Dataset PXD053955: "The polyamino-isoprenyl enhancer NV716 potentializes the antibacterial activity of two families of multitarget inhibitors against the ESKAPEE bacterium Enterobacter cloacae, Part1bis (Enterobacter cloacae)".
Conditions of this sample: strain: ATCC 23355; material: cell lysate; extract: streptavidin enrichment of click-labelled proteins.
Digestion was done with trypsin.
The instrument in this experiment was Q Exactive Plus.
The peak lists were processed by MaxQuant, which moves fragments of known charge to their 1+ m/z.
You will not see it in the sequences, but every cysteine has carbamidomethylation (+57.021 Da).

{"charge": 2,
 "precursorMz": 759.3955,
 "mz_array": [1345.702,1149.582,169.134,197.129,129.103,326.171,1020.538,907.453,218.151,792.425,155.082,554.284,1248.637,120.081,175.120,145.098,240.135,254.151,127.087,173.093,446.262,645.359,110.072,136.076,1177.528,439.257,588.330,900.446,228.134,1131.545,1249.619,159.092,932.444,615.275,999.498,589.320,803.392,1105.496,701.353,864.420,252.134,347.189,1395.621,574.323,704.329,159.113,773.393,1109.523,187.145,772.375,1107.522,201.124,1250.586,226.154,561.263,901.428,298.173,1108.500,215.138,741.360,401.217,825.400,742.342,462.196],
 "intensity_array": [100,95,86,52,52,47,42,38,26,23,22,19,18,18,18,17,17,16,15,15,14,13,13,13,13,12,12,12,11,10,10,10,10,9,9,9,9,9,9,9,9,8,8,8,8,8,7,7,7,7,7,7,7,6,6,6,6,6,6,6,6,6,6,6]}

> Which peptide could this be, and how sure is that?
1. ATPVELDFAQVEKA (confidence 0.99)

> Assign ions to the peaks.
| m/z | ion |
|---|---|
| 218.151 | y(2) |
| 446.262 | y(4) |
| 574.323 | y(5) |
| 645.359 | y(6) |
| 792.425 | y(7) |
| 907.453 | y(8) |
| 1020.538 | y(9) |
| 1149.582 | y(10) |
| 1345.702 | y(12) |
| 173.093 | b(2) |
| 201.124 | y(2)-NH3 |
| 155.082 | b(2)-H2O |
| 252.134 | b(3)-H2O |
| 145.098 | a(2) |
| 169.134 | PV-CO internal |
| 197.129 | PV internal |
| 228.134 | QV internal |
| 326.171 | PVE internal |
| 439.257 | PVEL internal |
| 554.284 | PVELD internal |
| 701.353 | PVELDF internal |
| 120.081 | imm. F |